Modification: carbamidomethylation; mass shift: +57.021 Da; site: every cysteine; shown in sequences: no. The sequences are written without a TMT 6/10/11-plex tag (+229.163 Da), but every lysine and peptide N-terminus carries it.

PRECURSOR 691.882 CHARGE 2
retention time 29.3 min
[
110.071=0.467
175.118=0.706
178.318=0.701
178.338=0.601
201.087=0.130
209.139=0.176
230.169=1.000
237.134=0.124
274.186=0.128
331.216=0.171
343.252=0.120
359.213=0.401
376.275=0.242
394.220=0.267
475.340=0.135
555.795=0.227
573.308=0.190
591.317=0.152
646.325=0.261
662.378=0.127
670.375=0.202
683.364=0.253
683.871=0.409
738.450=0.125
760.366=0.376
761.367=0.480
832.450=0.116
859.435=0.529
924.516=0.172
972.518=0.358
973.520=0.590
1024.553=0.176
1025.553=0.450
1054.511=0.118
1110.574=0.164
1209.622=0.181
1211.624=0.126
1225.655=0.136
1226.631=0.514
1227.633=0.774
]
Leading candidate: ETGENVLHVR
P(correct): 99%
Theoretical neutral mass: 1381.7517 Da | Explained intensity: 44% | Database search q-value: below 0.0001 | Source protein: Bifunctional UDP-N-acetylglucosamine 2-epimerase/N-acetylmannosamine kinase (GNE, Q9Y223) | Position in protein: 326-335 | Organism: Homo sapiens | Neutral mass: 1381.749 Da
Labelled peaks:
175.118 y1
274.186 y2
1024.553 y9
359.213 b1
646.325 b4
760.366 b5
859.435 b6
972.518 b7
394.220 y3-17
331.216 a1
683.364 precursor-17^2
110.071 H immonium
230.169 cleaved tag
683.871 precursor-17^2+i

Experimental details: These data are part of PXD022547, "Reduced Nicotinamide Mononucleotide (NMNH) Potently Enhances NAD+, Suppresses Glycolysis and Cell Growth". The sample under study is from Homo sapiens. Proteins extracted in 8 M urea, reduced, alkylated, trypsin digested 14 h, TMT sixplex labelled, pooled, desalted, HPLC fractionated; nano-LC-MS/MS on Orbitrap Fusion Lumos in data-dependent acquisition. The sample: material: cultured cells. The proteins had been digested by trypsin. Fragmentation by HCD; spectra measured on Orbitrap Fusion Lumos.